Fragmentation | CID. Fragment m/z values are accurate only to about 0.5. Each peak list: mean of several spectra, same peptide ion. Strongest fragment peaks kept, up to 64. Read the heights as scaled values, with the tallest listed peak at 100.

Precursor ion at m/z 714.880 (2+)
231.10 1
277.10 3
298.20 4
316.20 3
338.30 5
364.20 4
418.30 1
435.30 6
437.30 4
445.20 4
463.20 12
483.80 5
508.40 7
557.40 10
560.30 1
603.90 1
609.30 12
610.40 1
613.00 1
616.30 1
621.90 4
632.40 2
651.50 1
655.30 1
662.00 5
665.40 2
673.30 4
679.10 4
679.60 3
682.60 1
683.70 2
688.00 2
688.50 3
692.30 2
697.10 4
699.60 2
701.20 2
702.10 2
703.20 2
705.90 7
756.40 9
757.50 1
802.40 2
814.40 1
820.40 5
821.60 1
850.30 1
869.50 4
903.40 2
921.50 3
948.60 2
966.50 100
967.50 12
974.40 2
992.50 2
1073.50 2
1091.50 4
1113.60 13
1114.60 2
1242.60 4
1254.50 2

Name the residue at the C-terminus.
Arginine, i.e. R.

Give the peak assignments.
338.30 = y2 +YR, 437.30 = y3 +V, 508.40 = y4 +A, 609.30 = y5 +T, 756.40 = y6 +F, 869.50 = y7 +L, 966.50 = y8 +P, 483.80 = y8++, 1113.60 = y9 +F, 557.40 = y9++, 1242.60 = y10 +E, 621.90 = y10++, 665.40 = y11++ +S, 316.20 = b3 +VSE, 463.20 = b4 +F, 673.30 = b6 +PL, 820.40 = b7 +F, 921.50 = b8 +T, 992.50 = b9 +A, 1091.50 = b10 +V, 948.60 = y8-H2O, 298.20 = b3-H2O, 445.20 = b4-H2O, 802.40 = b7-H2O, 705.90 = precursor-H2O++, 610.40 = y5 isotope, 757.50 = y6 isotope, 821.60 = b7 isotope, 967.50 = y8 isotope, 1114.60 = y9 isotope

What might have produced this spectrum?
VSEFPLFTAVYR
Posterior probability: 99%
Not ruled out: none